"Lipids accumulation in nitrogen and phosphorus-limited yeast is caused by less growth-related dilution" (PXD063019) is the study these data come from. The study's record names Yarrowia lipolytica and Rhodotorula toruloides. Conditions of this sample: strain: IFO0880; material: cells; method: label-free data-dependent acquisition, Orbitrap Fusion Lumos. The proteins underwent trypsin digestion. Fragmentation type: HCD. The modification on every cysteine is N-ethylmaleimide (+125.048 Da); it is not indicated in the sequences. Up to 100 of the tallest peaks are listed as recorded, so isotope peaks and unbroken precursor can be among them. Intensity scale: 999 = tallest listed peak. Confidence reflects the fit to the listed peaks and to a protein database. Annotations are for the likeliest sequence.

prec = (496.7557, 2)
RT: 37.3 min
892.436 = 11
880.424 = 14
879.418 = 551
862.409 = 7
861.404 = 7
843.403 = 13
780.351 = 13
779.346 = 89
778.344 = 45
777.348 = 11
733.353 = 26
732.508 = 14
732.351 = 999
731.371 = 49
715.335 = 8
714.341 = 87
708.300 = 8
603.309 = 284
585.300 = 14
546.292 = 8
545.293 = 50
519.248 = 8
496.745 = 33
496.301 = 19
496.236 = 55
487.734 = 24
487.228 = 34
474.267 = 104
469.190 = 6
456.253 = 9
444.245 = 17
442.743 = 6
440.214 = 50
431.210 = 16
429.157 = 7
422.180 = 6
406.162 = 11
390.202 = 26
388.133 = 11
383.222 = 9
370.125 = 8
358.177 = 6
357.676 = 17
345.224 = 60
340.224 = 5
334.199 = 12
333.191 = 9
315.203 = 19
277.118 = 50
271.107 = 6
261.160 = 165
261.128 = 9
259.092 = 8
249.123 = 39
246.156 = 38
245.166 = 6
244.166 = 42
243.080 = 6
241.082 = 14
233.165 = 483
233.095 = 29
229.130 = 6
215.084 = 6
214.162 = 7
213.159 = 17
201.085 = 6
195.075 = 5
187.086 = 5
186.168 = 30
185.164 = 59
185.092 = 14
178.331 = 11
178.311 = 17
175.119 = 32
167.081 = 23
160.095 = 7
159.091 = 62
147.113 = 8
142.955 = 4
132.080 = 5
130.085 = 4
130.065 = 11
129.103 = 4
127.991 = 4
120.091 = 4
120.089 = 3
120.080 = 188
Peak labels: Imm-F = 120.080, y1 = 175.119, y2-NH3 = 229.130, a2 = 233.165, int(EE-H2O) = 241.082, y2 = 246.156, int(FE-CO) = 249.123, int(EE) = 259.092, b2 = 261.160, int(FE) = 277.118, y3 = 345.224, y6-H2O^2+ = 357.676, y6-H2O^2+ isotope = 358.177, int(EEE-H2O) = 370.125, int(EEE) = 388.133, b3 = 390.202, int(FEE) = 406.162, y7-H2O^2+ = 431.210, y7^2+ = 440.214, y4-H2O = 456.253, y4 = 474.267, b4 = 519.248, y5-H2O = 585.300, y5 = 603.309, y6-H2O = 714.341, y6 = 732.351, y6 isotope = 733.353, y7-H2O = 861.404, y7-H2O isotope = 862.409, y7 = 879.418, y7 isotope = 880.424
Call: IFEEEVAR - 99%
Mods: none; Explained intensity: 77%; Bonds covered: 7 of 7; Stretches of unproven order: none